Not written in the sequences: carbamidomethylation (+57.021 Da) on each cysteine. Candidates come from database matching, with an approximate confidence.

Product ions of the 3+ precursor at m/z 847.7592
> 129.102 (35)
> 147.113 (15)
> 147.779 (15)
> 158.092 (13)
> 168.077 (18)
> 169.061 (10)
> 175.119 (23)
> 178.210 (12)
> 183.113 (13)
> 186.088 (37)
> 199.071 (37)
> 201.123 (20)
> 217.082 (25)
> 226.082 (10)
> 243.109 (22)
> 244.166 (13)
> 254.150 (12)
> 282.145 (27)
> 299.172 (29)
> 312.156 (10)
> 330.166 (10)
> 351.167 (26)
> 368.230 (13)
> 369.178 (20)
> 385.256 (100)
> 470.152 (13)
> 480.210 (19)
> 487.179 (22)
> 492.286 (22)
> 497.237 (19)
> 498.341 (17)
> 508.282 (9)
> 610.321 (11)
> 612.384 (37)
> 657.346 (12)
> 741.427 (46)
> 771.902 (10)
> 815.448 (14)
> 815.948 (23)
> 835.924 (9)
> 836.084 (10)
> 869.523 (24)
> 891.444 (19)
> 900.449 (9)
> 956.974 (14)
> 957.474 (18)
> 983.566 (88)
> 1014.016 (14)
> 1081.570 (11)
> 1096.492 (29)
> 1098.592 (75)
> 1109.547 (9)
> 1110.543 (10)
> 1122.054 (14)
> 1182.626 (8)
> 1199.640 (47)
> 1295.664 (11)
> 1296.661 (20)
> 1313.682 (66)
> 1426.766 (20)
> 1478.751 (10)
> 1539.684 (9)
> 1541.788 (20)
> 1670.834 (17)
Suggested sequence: QGLSEINQEDINTN[+0.9840]NKENIPIR picked at isotope +1
Confidence: medium, 80%
Not ruled out: none
Precursor neutral mass: 2540.256 Da (M+1 peak)
Fragment assignments:
m/z 158.092: a2+
m/z 168.077: b2-H2O+
m/z 169.061: b2-NH3+
m/z 175.119: y1+
m/z 183.113: internal-LS-H2O
m/z 186.088: b2+
m/z 199.071: internal-SE-H2O
m/z 201.123: internal-LS
m/z 217.082: internal-SE
m/z 243.109: internal-NQ
m/z 282.145: b3-NH3+
m/z 299.172: b3+
m/z 312.156: internal-LSE-H2O
m/z 330.166: internal-LSE
m/z 368.230: y3-NH3+
m/z 369.178: b4-NH3+
m/z 385.256: y3+
m/z 487.179: internal-NQED
m/z 492.286: y8++
m/z 497.237: b5-H2O+
m/z 498.341: y4+
m/z 610.321: b6-H2O+
m/z 612.384: y5+
m/z 657.346: y11++
m/z 741.427: y6+
m/z 835.924: y14++
m/z 869.523: y7+
m/z 956.974: y16++
m/z 957.474: y16++ isotope
m/z 983.566: y8+
m/z 1081.570: y9-NH3+
m/z 1096.492: b10-H2O+
m/z 1098.592: y9+
m/z 1199.640: y10+
m/z 1295.664: y11-H2O+
m/z 1296.661: y11-NH3+
m/z 1313.682: y11+
m/z 1426.766: y12+
m/z 1539.684: b14-H2O+
m/z 1541.788: y13+
m/z 1670.834: y14+

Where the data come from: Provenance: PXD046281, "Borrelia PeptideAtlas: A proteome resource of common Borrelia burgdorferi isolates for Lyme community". Organism: Borreliella burgdorferi. Sample details: run type: fraction series; strain: B31-5A4; extract: total proteome, high pH reversed-phase fractionation; fraction: fraction 9.